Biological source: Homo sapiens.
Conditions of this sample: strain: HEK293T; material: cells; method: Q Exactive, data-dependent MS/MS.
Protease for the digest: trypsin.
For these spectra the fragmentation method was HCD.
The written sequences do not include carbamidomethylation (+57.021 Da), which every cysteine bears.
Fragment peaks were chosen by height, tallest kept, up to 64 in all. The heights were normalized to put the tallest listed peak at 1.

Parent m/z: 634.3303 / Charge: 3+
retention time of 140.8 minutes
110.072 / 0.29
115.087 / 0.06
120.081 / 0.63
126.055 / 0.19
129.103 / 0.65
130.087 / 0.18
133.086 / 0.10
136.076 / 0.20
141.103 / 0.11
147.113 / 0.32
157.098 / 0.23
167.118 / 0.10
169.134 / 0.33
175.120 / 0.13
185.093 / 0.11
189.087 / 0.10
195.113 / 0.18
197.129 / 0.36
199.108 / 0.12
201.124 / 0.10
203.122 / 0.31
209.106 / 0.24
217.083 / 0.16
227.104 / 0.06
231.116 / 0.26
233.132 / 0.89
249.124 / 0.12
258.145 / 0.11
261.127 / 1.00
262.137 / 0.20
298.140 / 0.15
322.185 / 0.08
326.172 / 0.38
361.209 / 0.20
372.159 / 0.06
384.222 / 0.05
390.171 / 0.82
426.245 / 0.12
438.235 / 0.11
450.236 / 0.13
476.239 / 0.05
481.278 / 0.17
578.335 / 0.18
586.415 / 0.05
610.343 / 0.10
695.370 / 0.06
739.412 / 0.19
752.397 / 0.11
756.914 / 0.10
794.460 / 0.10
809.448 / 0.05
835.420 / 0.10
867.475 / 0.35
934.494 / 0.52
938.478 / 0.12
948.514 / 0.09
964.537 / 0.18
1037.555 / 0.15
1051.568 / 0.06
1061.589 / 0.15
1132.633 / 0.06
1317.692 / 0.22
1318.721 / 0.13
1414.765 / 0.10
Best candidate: M(+15.99)LEPPPSAKPFTIDVDK - confident, 99%
Modifications: oxidation on M1; Molecular formula: C86H137N19O27S; Calculated monoisotopic mass: 1899.9652 Da; Mass error: +2.0 ppm; Backbone bonds with an ion: 9 of 16; Source protein: Kinesin-like protein KIF20A (KIF20A, O95235); Organism: Homo sapiens; Precursor neutral mass: 1899.969 Da; Residues whose order the peaks leave open: M1-L2, P6-K9, P10-I13
Annotated peaks: 120.081 (Imm-F), 129.103 (y1-H2O), 130.087 (y1-NH3), 147.113 (y1), 197.129 (b2-CH4SO), 233.132 (a2), 261.127 (b2), 262.137 (y2), 326.172 (b3-CH4SO), 361.209 (y3), 372.159 (b3-H2O), 384.222 (internal PSAK), 390.171 (b3), 450.236 (internal PPPSA), 476.239 (y4), 481.278 (internal PPSAK), 578.335 (internal PPPSAK), 934.494 (y8), 1317.692 (y12), 1414.765 (y13)